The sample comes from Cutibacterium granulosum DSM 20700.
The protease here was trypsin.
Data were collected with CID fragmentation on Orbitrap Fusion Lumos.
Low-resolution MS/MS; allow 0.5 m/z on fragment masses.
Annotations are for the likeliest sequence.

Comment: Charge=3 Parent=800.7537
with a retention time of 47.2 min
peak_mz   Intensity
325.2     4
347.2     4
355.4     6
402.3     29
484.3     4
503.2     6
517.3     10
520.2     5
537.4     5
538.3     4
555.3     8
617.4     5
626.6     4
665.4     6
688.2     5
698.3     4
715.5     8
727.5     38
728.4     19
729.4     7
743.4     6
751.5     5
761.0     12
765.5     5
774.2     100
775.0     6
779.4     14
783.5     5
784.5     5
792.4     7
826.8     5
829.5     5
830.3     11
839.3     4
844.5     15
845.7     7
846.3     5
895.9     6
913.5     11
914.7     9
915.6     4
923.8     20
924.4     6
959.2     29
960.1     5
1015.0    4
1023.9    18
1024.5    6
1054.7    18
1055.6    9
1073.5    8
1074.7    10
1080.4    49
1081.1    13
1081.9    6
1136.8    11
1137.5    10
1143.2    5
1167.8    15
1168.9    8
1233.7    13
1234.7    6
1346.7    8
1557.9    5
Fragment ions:
402.3  y(3) +VRK
517.3  y(4) +D
727.5  y(6) +PL
913.5  y(8) +GE
1073.5  y(9) +C(cam)
1233.7  y(10) +C(cam)
617.4  y(10)++
1346.7  y(11) +I
829.5  y(14)++ +TPI
923.8  y(16)++ +GM
959.2  y(17)++ +A
1023.9  y(18)++ +E
1080.4  y(19)++ +I
1136.8  y(20)++ +I
355.4  b(3) +KII
484.3  b(4) +E
555.3  b(5) +A
743.4  b(7) +GM
844.5  b(8) +T
1054.7  b(10) +PI
1167.8  b(11) +I
715.5  a(7)
728.4  y(6) isotope
845.7  b(8) isotope
1055.6  b(10) isotope
1168.9  b(11) isotope
1234.7  y(10) isotope
Hits:
#1 KIIEAGMTPIIC(cam)C(cam)GEPLDVRK (0.99)
Modified residues: carbamidomethylation on C12 and carbamidomethylation on C13; Matched intensity: 54%; Bonds covered: 14 of 20; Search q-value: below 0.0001; Protein: Triosephosphate isomerase (tpiA, U1GGV1); Neutral mass: 2399.239 Da; Stretches of unproven order: G6-M7, P9-I10, G14-E15, P16-L17, V19-K21